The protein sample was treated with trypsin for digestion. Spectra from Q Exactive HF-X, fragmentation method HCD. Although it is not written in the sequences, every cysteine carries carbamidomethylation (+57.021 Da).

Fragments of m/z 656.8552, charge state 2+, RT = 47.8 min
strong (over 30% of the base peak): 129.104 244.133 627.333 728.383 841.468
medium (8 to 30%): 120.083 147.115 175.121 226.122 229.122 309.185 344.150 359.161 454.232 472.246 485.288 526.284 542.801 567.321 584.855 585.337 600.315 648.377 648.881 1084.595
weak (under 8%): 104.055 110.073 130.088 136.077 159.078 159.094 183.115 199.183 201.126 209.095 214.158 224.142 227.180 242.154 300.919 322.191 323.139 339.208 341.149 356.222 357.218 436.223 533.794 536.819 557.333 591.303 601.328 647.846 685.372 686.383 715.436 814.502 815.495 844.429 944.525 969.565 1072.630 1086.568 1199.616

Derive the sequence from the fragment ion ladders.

Charge 2+ and m/z 656.8552 put the neutral mass of the precursor at 1311.696 Da.

The y series is read from the C-terminus and starts from water plus a proton (19.018):
y1 175.121: +156.103 = R
y2 322.191: +147.070 = F
y4 526.284: +204.093 = maybe F + G; order not shown
y5 627.333: +101.049 = T
y6 728.383: +101.050 = T
y7 841.468: +113.085 = L/I
y8 969.565: +128.097 = K
y9 1084.595: +115.030 = D
y10 1199.616: +115.021 = D
Gap from the last y ion to MH+: 113.09 = L/I

b-ion series, N-terminus onward, starting at 1.007 (a proton):
b2 229.122: +228.115 = maybe D + L/I, or E + V; order not shown
b3 344.150: +115.028 = D
b4 472.246: +128.096 = K
b5 585.337: +113.091 = L/I
b6 686.383: +101.046 = T

Together the steps give LDDKLTT(204.093 Da)FR, with each open stretch written as its mass. Mass does not tell L from I, so L stands for either.

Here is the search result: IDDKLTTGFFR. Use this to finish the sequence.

Gap 204.093 -> GF (204.090)
Whole peptide: calculated 1311.682 Da, measured 1311.696.

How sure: high
Annotated peaks: 120.083 [Imm-F], 159.078 [internal-TG], 175.121 [y1], 201.126 [a2], 229.122 [b2], 244.133 [internal-DK], 322.191 [y2], 344.150 [b3], 357.218 [internal-DKL], 359.161 [internal-DDK], 454.232 [b4-H2O], 472.246 [b4], 485.288 [y8++], 526.284 [y4], 533.794 [y9-H2O++], 542.801 [y9++], 557.333 [a5], 567.321 [b5-H2O], 585.337 [b5], 591.303 [y10-H2O++], 600.315 [y10++], 627.333 [y5], 647.846 [p-H2O++], 686.383 [b6], 728.383 [y6], 841.468 [y7], 969.565 [y8], 1084.595 [y9], 1199.616 [y10]